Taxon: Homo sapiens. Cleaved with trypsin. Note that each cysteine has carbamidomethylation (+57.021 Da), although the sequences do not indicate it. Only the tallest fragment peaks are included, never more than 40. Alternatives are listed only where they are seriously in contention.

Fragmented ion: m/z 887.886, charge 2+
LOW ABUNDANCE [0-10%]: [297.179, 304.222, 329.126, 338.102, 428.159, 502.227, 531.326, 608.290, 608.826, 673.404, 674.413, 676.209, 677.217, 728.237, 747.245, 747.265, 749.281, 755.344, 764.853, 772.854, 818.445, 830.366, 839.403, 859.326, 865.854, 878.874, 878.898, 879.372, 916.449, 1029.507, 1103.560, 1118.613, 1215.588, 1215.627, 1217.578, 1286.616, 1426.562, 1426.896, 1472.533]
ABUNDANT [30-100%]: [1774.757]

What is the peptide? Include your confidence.
DDEEADAIY[Phospho]AALDKR (confidence 0.99)

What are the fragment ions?
428.159 (int AIY[Phospho]); 531.326 (y4); 608.290 (y10²⁺); 673.404 (y6); 728.237 (b7-H2O); 772.854 (y13²⁺); 830.366 (y14²⁺); 859.326 (b8); 878.874 (precursor-H2O²⁺); 879.372 (precursor-NH3²⁺); 1029.507 (y8); 1215.588 (y10); 1286.616 (y11); 1472.533 (b13); 1774.757 (precursor)

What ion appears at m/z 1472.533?
m/z 1472.533 is labelled b13, which refers to the first 13 residues (DDEEADAIYAALD), charge 1+.

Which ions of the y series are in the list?
y4, y6, y8, y10, y11, y13 and y14.

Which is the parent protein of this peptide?
Pre-mRNA-processing factor 6 (PRPF6, O94906), residues 97 to 111.

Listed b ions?
b8 and b13.